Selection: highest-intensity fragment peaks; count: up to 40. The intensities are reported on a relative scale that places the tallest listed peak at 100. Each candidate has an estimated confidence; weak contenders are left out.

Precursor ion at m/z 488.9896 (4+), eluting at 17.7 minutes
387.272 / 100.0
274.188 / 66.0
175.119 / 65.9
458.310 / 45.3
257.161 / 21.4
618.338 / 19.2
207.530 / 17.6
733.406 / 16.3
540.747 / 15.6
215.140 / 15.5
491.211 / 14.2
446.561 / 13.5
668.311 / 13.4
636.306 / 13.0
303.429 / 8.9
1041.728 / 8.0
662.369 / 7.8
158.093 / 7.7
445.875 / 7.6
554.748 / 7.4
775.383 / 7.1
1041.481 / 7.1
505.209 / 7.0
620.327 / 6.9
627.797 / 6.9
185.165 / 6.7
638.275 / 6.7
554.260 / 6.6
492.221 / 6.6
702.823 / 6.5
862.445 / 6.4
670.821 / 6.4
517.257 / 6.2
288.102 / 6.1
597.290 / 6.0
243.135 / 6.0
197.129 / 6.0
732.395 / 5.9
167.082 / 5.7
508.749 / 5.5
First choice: KM[Oxidation]QPDQQVVINC[Carbamidomethyl]AIVR and a calcium ion in place of two protons (+37.947 Da), position not fixed by the fragments [moderate]; KMQP[Oxidation]DQQVVINC[Carbamidomethyl]AIVR, carrying a calcium ion in place of two protons (+37.947 Da) at an undetermined site [very weak]
These differ only in where the modification sits.
From protein: Vasodilator-stimulated phosphoprotein (VASP, P50552)
Residues: 53-68
Species: Homo sapiens
Neutral mass: 1951.929 Da
Peak annotations (top candidate): 387.272: y3, 274.188: y2, 175.119: y1, 458.310: y4, 257.161: y2-NH3, 618.338: y5, 668.311: b11++, 158.093: y1-NH3, 554.748: b9++, 775.383: y13++, 505.209: b8++, 732.395: y6

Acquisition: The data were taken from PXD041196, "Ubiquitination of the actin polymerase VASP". Source species: Homo sapiens. Sample conditions: strain: HEK293; material: immunoprecipitated Myc-VASP gel band; genotype: overexpression of Myc-tagged human VASP; treatment: MG-132; dose: 10 µM; time: 1 h; extract: Myc immunoprecipitation. The enzyme used for digestion was trypsin. Fragmentation by HCD; spectra measured on Q Exactive HF.